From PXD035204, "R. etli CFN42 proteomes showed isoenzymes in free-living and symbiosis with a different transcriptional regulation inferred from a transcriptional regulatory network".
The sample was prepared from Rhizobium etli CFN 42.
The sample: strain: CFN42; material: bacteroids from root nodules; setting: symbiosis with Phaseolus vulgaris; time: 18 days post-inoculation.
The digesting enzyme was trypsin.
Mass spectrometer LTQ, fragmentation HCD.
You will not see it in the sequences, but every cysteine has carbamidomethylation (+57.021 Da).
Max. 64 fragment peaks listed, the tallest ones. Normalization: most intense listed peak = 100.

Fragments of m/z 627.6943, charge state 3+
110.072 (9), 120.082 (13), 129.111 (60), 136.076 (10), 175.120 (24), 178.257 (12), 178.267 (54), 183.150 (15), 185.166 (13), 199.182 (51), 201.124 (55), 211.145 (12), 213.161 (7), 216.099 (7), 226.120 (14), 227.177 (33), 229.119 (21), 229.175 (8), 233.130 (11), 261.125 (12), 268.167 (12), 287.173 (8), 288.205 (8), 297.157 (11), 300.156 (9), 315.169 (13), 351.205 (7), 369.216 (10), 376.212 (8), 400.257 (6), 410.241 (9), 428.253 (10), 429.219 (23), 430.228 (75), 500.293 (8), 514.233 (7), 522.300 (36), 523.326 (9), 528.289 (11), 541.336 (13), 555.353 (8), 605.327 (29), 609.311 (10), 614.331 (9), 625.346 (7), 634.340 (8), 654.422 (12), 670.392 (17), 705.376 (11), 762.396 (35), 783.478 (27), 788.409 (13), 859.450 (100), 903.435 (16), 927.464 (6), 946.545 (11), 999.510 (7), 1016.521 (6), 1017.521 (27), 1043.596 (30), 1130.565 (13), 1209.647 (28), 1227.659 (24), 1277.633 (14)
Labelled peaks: 175.120 is y(1); 288.205 is y(2); 634.340 is y(5); 705.376 is y(6); 762.396 is y(7); 859.450 is y(8); 430.228 is y(8)++; 1017.521 is y(10); 1227.659 is y(12); 614.331 is y(12)++; 227.177 is b(2); 555.353 is b(6); 654.422 is b(7); 999.510 is y(10)-H2O; 1209.647 is y(12)-H2O; 605.327 is y(12)-H2O++; 199.182 is a(2); 183.150 is int PL-CO; 201.124 is int IS; 211.145 is int PL; 216.099 is int TN; 226.120 is int PGA; 268.167 is int PLG; 315.169 is int SAGV; 369.216 is int PLGT
Ranking:
1) IIISAGVPLGTPGATNMLR (50%)
2) IIISAGVPLGTPGATNMIR (50%)
Leucine and isoleucine cannot be told apart here.
Likely interfering peptide: IVPYLGPDLLR [z=2] - 213.161 is b(2); 670.392 is y(6); 783.478 is y(7); 946.545 is y(8); 1043.596 is y(9)